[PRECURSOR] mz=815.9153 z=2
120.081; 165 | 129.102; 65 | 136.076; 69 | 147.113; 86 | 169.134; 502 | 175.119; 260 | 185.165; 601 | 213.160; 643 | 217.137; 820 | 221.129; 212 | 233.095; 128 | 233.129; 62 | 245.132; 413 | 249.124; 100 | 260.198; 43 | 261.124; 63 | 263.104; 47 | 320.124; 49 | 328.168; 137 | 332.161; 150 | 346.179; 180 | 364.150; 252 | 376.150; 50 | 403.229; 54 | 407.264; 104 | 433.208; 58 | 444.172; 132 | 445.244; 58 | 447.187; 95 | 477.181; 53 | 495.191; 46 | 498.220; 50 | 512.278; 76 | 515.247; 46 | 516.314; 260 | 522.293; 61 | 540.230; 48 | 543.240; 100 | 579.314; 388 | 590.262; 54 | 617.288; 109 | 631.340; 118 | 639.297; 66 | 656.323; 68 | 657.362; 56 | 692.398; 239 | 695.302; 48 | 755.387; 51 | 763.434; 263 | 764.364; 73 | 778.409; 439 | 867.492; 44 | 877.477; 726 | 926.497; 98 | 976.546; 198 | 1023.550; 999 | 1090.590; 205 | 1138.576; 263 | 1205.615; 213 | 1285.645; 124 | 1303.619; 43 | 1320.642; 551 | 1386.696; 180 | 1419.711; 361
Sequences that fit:
1) IMTFDPYAIGDFLK | 99%
PTMs: none
Formula: C78H115N15O21S
Monoisotopic mass: 1629.8113 Da
Mass error: +2.9 ppm
Matched intensity: 46%
Cleavages seen: 12 of 13
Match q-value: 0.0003
Measured neutral mass: 1629.816 Da
Residues the ladder does not order: I1-M2
Fragment ions: y1 +K = 147.113 | y2 +L = 260.198 | y3 +F = 407.264 | y4 +D = 522.293 | y5 +G = 579.314 | y6 +I = 692.398 | y7 +A = 763.434 | y8 +Y = 926.497 | y9 +P = 1023.550 | y9^2 = 512.278 | y10 +D = 1138.576 | y11 +F = 1285.645 | y12 +T = 1386.696 | b2 +IM = 245.132 | b3 +T = 346.179 | y1-18 = 129.102 | b3-18 = 328.168 | b5-18 = 590.262 | a2 = 217.137 | GDF internal = 320.124 | PYA internal = 332.161 | TFD internal = 364.150 | DPY internal = 376.150 | IGDF internal = 433.208 | PYAI internal = 445.244 | DPYA internal = 447.187 | MTFD internal = 495.191 | PYAIGD internal = 617.288 | Imm-F = 120.081 | Imm-Y = 136.076
Likely also present: VLVDDNVVFDLLDR/2 at m/z 816.44, with y1 = 175.119 | b2 = 213.160 | y3 = 403.229 | y4 = 516.314 | y5 = 631.340 | b6 = 656.323 | y6 = 778.409 | y7 = 877.477 | y8 = 976.546 | y9 = 1090.590 | y10 = 1205.615 | y11 = 1320.642 | y12 = 1419.711

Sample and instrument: Digested with trypsin. The measurements used Orbitrap Exploris 480 as the mass spectrometer and HCD for fragmentation.